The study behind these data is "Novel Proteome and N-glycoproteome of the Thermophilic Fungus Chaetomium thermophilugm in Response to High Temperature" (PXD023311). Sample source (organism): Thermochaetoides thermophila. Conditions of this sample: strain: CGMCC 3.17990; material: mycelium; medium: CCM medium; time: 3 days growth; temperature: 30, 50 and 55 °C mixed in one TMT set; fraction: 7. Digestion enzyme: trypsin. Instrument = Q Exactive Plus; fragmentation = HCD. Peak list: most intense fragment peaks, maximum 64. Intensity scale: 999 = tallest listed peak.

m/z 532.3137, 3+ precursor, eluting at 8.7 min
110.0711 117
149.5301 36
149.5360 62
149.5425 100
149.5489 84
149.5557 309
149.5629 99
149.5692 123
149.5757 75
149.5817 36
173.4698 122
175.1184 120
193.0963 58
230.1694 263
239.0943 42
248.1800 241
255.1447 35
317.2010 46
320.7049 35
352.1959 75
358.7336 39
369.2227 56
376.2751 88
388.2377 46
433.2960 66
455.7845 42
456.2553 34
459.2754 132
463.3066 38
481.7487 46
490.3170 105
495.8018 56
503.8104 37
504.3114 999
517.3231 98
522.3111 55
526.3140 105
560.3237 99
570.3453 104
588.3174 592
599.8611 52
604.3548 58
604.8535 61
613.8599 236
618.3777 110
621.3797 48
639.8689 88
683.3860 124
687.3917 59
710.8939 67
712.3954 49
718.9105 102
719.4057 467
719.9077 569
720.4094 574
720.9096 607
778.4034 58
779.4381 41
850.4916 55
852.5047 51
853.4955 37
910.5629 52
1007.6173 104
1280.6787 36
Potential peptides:
#1 [TMT6plex]-SAAEPPK[TMT6plex]SPPR (prob. 99%)
Formula: C65[13C]8H121N17[15N]2O20
Calculated mass: 1593.9244 Da
Precursor error: -3.2 ppm
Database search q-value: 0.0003
Protein match: Protein Zds1 C-terminal domain-containing protein (CTHT_0043270, G0SAS0)
Taxon: Chaetomium thermophilum
Measured neutral mass: 1593.919 Da
Stretches of unproven order: P6-K7
Fragment assignments: 175.1184 -> y(1), 369.2227 -> y(3), 456.2553 -> y(4), 910.5629 -> y(6), 455.7845 -> y(6)(2+), 1007.6173 -> y(7), 504.3114 -> y(7)(2+), 604.3548 -> y(9)(2+), 639.8689 -> y(10)(2+), 317.2010 -> b(1), 388.2377 -> b(2), 459.2754 -> b(3), 588.3174 -> b(4), 570.3453 -> b(7)(2+), 613.8599 -> b(8)(2+), 255.1447 -> y(2)-NH3, 352.1959 -> y(3)-NH3, 495.8018 -> y(7)-NH3(2+), 560.3237 -> y(8)-NH3(2+), 604.8535 -> b(8)-H2O(2+), 526.3140 -> prec-H2O(3+), 230.1694 -> intact tag